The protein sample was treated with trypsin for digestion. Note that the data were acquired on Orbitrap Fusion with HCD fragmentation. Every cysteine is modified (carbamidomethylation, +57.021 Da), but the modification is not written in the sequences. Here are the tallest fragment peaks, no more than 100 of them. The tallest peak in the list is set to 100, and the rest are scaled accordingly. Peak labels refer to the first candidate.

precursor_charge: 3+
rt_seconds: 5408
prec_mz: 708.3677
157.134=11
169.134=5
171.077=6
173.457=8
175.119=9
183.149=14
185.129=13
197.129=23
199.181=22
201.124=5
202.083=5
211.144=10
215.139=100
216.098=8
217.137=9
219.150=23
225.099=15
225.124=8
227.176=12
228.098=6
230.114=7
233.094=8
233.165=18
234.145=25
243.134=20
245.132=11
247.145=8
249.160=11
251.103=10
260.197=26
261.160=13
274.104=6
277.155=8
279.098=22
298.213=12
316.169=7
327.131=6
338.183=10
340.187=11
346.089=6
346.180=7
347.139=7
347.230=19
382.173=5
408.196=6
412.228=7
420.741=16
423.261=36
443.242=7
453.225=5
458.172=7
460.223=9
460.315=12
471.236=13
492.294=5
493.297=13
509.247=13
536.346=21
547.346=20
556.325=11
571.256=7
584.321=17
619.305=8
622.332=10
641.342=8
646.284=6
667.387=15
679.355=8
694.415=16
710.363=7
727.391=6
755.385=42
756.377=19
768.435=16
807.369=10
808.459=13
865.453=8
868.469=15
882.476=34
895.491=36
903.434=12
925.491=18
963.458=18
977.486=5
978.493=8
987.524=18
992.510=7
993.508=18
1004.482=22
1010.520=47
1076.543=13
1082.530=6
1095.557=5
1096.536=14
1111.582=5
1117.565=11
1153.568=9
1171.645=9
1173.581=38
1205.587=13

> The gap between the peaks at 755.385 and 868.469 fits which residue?
The gap comes to 113.084. The residue that fits is leucine or isoleucine (L/I), residue mass 113.084.

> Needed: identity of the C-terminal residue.
Lysine, i.e. K.

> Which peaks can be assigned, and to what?
y2 +LK (260.197), y3 +Y (423.261), y4 +L (536.346), y5 +M (667.387), y6 +T (768.435), y7 +N (882.476), y9 +TQ (1111.582), b2 +FV (247.145), b4 +SH (471.236), b5 +L (584.321), b6 +G (641.342), b7 +N (755.385), b8 +L (868.469), b9 +G (925.491), y7-NH3 (865.453), y8-NH3 (993.508), b3-H2O (316.169), b4-H2O (453.225), b11-H2O (1095.557), b11-NH3 (1096.536), a2 (219.150), a4 (443.242), a5 (556.325), a7 (727.391), internal-SHL (338.183), internal-TML (346.180), internal-NTM (347.139), internal-MLY (408.196), internal-NTML (460.223), internal-TMLY (509.247)

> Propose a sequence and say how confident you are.
FVSHLGNLGSTQNTMLYLK
Match confidence: 0.99

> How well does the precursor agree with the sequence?
The mass error is -3.2 ppm, as the calculated m/z is 708.3700.